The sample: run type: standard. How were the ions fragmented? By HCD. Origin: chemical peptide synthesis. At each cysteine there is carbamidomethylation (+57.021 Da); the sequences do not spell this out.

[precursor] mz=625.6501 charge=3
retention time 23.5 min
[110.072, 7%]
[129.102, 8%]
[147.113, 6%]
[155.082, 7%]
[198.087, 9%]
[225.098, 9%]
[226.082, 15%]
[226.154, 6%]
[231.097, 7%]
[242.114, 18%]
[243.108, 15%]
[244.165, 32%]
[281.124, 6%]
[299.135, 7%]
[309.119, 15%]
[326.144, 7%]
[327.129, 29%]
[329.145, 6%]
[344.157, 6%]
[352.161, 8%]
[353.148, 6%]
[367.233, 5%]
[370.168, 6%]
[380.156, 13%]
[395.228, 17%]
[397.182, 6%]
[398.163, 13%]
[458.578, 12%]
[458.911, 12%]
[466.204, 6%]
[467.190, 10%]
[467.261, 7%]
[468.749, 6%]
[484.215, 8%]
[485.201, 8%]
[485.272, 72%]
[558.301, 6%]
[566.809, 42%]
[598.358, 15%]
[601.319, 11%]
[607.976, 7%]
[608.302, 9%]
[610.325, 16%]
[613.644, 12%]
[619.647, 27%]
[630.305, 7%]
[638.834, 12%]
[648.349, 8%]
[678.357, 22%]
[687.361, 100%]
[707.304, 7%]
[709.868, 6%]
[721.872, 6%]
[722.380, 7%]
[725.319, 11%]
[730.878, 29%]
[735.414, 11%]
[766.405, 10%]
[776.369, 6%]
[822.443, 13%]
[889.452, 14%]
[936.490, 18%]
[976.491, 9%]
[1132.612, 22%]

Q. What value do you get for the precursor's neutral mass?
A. The calculation (m/z − 1.00728) × 3 returns 1873.928 Da.

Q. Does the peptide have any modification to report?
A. Nope.

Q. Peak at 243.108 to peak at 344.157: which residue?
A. Between the peaks lies a gap of 101.049, matching threonine (T), for which the residue mass is 101.048.

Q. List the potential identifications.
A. {"QNTASPGSPVNSHLPGSPK": "near certain"}

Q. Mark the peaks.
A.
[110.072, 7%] Imm-H
[129.102, 8%] y1-H2O
[147.113, 6%] y1
[155.082, 7%] internal-PG
[198.087, 9%] ?
[225.098, 9%] b2-H2O
[226.082, 15%] b2-NH3
[226.154, 6%] y2-H2O
[231.097, 7%] ?
[242.114, 18%] internal-SPG
[243.108, 15%] b2
[244.165, 32%] y2
[281.124, 6%] ?
[299.135, 7%] ?
[309.119, 15%] ?
[326.144, 7%] b3-H2O
[327.129, 29%] b3-NH3
[329.145, 6%] internal-SPGS
[344.157, 6%] b3
[352.161, 8%] ?
[353.148, 6%] ?
[367.233, 5%] ?
[370.168, 6%] ?
[380.156, 13%] ?
[395.228, 17%] ?
[397.182, 6%] b4-H2O
[398.163, 13%] b4-NH3
[458.578, 12%] ?
[458.911, 12%] ?
[466.204, 6%] ?
[467.190, 10%] ?
[467.261, 7%] y5-H2O
[468.749, 6%] y9(2+)
[484.215, 8%] b5-H2O
[485.201, 8%] b5-NH3
[485.272, 72%] y5
[558.301, 6%] y11-NH3(2+)
[566.809, 42%] y11(2+)
[598.358, 15%] y6
[601.319, 11%] y12-H2O(2+)
[607.976, 7%] ?
[608.302, 9%] ?
[610.325, 16%] y12(2+)
[613.644, 12%] ?
[619.647, 27%] parent-H2O(3+)
[630.305, 7%] ?
[638.834, 12%] y13(2+)
[648.349, 8%] internal-PVNSHL
[678.357, 22%] y14-H2O(2+)
[687.361, 100%] y14(2+)
[707.304, 7%] ?
[709.868, 6%] ?
[721.872, 6%] y15-H2O(2+)
[722.380, 7%] y15-H2O(2+) 13C
[725.319, 11%] b8-H2O
[730.878, 29%] y15(2+)
[735.414, 11%] y7
[766.405, 10%] ?
[776.369, 6%] ?
[822.443, 13%] y8
[889.452, 14%] ?
[936.490, 18%] y9
[976.491, 9%] ?
[1132.612, 22%] y11

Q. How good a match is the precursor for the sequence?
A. Computed m/z 625.6500, giving +0.1 ppm error.

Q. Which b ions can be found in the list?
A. b2 and b3.

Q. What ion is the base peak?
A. The ion y14(2+) accounts for m/z 687.361: the last 14 residues (PGSPVNSHLPGSPK), charge 2+.